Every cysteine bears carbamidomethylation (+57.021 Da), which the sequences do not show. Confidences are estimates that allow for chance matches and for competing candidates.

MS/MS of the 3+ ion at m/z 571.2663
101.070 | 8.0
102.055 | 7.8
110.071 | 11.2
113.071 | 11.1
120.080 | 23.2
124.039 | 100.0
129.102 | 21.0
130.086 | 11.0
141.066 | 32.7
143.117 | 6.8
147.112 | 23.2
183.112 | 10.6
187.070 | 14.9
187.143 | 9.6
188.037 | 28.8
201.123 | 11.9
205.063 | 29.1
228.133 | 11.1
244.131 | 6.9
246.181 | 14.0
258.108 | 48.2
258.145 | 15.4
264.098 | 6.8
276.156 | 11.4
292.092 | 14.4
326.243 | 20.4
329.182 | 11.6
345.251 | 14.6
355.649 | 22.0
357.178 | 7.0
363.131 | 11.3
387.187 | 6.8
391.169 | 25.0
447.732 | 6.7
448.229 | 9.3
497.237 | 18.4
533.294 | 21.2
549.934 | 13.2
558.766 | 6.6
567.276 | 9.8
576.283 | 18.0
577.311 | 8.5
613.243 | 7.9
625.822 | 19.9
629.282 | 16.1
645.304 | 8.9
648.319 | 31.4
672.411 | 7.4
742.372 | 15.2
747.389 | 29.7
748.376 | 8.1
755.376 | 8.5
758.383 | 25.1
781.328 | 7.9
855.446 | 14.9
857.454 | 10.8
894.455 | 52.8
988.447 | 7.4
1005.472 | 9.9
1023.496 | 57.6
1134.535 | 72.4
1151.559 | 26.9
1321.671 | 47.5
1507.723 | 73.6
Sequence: GM(ox)GEAVQEFVDKEEK
Assignment confidence: 0.99
Mass error: +0.0 ppm | Backbone bonds with an ion: 11 of 14 | Precursor neutral mass: 1710.777 Da
Interpreted peaks: y1 (147.11), y2 (276.16), y4 (533.29), y5 (648.32), y6 (747.39), y7 (894.46), y7²⁺ (447.73), y8 (1023.50), y9 (1151.56), y9²⁺ (576.28), y10²⁺ (625.82), y11 (1321.67), y13 (1507.72), b2 (205.06), y1-H2O (129.10), y1-NH3 (130.09), y2-H2O (258.15), y3-H2O (387.19), y9-NH3 (1134.54), y9-H2O²⁺ (567.28), b2-CH4SO (141.07), b6-CH4SO (497.24), b12-H2O²⁺ (645.30), precursor-CH4SO³⁺ (549.93), int. GE (187.07), int. VQ (228.13), int. DK (244.13), int. QE (258.11), int. VQE (357.18), immonium Q (101.07), immonium E (102.06), immonium F (120.08)

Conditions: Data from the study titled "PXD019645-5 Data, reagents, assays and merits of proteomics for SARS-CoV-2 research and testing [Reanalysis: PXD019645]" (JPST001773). Digestion was done with trypsin. Acquisition was done on Orbitrap Fusion Lumos.